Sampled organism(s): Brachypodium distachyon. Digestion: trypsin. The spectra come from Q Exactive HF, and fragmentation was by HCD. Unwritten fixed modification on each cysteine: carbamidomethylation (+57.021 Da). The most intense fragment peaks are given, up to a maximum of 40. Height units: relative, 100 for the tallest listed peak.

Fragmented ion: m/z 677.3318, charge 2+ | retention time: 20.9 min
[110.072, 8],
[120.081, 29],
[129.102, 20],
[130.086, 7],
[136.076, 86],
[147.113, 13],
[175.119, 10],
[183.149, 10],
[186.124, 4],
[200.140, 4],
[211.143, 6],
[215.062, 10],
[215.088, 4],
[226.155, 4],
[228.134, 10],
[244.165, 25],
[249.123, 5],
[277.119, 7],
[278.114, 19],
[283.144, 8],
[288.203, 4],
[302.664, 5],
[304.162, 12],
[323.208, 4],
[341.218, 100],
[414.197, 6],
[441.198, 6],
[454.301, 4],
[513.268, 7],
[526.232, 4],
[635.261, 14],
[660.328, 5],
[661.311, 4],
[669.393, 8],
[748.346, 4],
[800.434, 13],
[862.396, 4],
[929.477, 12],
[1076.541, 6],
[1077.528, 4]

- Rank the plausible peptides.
  - GGYFEMTNIPPK - 0.99

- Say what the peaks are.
  341.218 (y3) | 136.076 (Imm-Y) | 120.081 (Imm-F) | 244.165 (y2) | 129.102 (y1-H2O) | 278.114 (b3) | 800.434 (y7) | 147.113 (y1) | 929.477 (y8) | 183.149 (internal IP-CO) | 228.134 (internal NI) | 669.393 (y6) | 130.086 (y1-NH3) | 277.119 (internal FE) | 1076.541 (y9) | 211.143 (internal IP) | 249.123 (internal FE-CO) | 323.208 (y3-H2O) | 200.140 (internal NI-CO) | 226.155 (y2-H2O) | 454.301 (y4)

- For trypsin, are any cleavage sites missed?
  None present.